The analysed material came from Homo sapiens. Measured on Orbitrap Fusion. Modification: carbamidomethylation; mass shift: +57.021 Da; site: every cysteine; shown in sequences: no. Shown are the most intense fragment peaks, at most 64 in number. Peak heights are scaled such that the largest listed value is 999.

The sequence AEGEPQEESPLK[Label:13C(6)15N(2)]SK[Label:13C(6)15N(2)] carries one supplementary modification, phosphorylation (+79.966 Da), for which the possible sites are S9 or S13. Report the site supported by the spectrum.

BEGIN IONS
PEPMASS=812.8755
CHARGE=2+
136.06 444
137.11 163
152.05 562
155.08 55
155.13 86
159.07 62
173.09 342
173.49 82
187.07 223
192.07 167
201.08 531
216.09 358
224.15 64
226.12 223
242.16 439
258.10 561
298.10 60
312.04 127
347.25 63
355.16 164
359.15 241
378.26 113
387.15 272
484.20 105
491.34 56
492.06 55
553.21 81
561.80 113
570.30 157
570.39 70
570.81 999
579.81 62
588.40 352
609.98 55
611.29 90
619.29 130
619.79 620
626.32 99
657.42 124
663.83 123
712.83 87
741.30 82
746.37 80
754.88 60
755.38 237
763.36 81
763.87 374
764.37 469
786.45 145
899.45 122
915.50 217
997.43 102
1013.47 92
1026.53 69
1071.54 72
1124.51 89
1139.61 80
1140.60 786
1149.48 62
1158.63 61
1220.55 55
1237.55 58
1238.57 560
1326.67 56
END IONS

Checked against y(2) at 242.16, y(3) at 378.26 and y(5) at 588.40: S9 fits, no fit for S13. The modification sits at S9, so the peptide is AEGEPQEES[Phospho]PLK[Label:13C(6)15N(2)]SK[Label:13C(6)15N(2)].

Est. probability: 99%
Interpreted peaks: y(1)-18 = 137.11, y(1) = 155.13, int. EG-28 = 159.07, a(2) = 173.09, int. EG = 187.07, b(2) = 201.08, y(2)-18 = 224.15, int. PQ = 226.12, y(2) = 242.16, b(3) = 258.10, int. PLK[Label:13C(6)15N(2)] = 347.25, int. EPQ = 355.16, a(4) = 359.15, y(3) = 378.26, b(4) = 387.15, b(5) = 484.20, y(4) = 491.34, y(5)-18 = 570.39, y(10)-98^2+ = 570.81, y(5) = 588.40, y(10)-17^2+ = 611.29, y(10)^2+ = 619.79, y(6)-98 = 657.42, y(12)-98^2+ = 663.83, y(12)^2+ = 712.83, b(7) = 741.30, precursor-98^2+ = 763.87, precursor-98^2+ isotope = 764.37, y(7)-98 = 786.45, y(8)-98 = 915.50, y(8) = 1013.47, y(9)-17 = 1124.51, y(10)-98 = 1140.60, b(11)-98 = 1149.48, y(10) = 1238.57, y(12)-98 = 1326.67